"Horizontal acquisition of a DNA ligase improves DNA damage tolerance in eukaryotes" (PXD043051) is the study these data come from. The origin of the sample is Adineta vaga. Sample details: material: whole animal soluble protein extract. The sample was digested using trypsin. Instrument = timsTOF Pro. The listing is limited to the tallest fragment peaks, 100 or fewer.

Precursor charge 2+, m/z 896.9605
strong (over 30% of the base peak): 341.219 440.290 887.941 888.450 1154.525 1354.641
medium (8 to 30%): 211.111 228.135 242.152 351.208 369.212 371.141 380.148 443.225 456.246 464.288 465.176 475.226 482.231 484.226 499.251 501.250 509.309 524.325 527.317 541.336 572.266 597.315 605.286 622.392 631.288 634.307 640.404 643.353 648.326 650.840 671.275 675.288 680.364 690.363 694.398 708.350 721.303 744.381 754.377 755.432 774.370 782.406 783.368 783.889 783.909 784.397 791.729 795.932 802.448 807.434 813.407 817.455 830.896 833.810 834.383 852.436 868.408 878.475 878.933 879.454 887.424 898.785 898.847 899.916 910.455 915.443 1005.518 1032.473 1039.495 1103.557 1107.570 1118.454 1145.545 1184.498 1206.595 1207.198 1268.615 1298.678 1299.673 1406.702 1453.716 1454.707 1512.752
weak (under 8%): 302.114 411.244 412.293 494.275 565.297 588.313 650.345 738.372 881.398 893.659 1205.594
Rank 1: VQIVSLDEDNSEFVAK (99%)
PTMs: none | Formula: C78H125N19O29 | Theoretical neutral mass: 1791.8891 Da | Precursor error: +9.7 ppm | Backbone bonds with an ion: 8 of 15 | Protein match: DDB1- and CUL4-associated factor 7 (BJG266_LOCUS13198, A0A818SYX3) | Location: 53-68 | Observed mass: 1791.906 Da
Ion assignments: b2-NH3 211.111; b2 228.135; b3 341.219; a4 412.293; b4 440.290; y4 464.288; b5-H2O 509.309; b5 527.317; b6-H2O 622.392; b6 640.404; y6 680.364; b7 755.432; prec-H2O(2+) 887.941; prec-NH3(2+) 888.450